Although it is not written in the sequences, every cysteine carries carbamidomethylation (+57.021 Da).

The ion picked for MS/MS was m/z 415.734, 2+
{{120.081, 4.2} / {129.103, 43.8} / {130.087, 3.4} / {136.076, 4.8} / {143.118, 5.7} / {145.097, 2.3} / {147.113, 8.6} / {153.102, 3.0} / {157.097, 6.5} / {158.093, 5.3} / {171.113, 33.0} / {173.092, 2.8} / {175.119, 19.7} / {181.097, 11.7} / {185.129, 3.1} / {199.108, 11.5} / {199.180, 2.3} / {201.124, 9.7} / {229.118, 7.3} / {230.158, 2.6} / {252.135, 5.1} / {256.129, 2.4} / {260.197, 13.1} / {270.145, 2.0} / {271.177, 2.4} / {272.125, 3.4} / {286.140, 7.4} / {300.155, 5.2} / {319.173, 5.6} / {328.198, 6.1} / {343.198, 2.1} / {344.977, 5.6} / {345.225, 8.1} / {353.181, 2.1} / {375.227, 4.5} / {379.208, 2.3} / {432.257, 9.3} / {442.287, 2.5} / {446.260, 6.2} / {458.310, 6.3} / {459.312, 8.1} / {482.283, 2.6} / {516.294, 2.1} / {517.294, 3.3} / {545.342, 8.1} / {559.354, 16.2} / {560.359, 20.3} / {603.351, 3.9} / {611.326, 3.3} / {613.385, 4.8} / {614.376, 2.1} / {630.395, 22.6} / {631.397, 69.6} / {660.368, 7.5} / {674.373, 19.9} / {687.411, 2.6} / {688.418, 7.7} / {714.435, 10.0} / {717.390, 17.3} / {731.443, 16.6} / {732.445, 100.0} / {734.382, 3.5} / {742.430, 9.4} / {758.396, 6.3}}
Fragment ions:
* 147.113 = y1
* 260.197 = y2
* 375.227 = y3
* 446.260 = y4
* 559.354 = y5
* 674.373 = y6
* 157.097 = b2
* 272.125 = b3
* 130.087 = y1-NH3
* 129.103 = a2
Interpretation: GVDLADIK
Probability correct: 0.99
Mods: none
Formula: C36H63N9O13
Theoretical neutral mass: 829.4545 Da
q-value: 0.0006

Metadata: The origin of the sample is Moorella thermoacetica ATCC 39073. Sample details: strain: ATCC 39073. Peptides were produced with trypsin as the protease. For these measurements the instrument was Orbitrap Fusion Lumos and fragmentation was done by HCD.